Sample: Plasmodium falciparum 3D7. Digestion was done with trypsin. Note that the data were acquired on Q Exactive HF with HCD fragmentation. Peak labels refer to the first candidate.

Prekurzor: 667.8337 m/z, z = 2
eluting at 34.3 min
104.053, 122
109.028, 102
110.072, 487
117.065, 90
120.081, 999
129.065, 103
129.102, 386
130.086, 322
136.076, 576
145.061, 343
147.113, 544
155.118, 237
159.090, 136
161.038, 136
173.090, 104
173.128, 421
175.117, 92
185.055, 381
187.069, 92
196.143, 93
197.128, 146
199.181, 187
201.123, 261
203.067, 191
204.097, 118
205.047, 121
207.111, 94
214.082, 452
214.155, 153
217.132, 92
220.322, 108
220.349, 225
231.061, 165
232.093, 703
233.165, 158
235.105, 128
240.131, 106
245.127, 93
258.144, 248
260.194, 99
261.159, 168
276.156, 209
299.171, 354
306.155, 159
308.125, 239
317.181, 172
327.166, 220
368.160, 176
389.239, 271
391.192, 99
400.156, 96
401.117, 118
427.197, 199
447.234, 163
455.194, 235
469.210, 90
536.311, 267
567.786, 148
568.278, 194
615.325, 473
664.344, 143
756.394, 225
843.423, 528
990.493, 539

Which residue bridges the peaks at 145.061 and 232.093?
The spacing comes out at 87.032. That corresponds to serine (S), residue mass 87.032.

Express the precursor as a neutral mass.
1333.653 Da [(m/z − 1.00728) × 2].

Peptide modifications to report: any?
No modification to report.

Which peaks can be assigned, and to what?
147.11  y1
276.16  y2
389.24  y3
536.31  y4
756.39  y6
843.42  y7
990.49  y8
145.06  b2
232.09  b3
129.10  y1-18
130.09  y1-17
258.14  y2-18
214.08  b3-18
327.17  b4-18
117.07  a2
204.10  a3
173.13  internal-SI-28
201.12  internal-SI
207.11  internal-FS-28
233.17  internal-IF-28
235.11  internal-FS
261.16  internal-IF
308.13  internal-SGY
368.16  internal-GYF
455.19  internal-FSGY
120.08  imm. F
136.08  imm. Y

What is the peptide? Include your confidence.
SGSIFSGYFLEK
Assignment confidence: very high, 99%

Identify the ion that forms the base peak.
The ion imm. F accounts for m/z 120.081: the immonium ion of phenylalanine.

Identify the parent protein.
Acyl-CoA synthetase (PF3D7_0731600, Q8I6Z1), residues 532 to 543.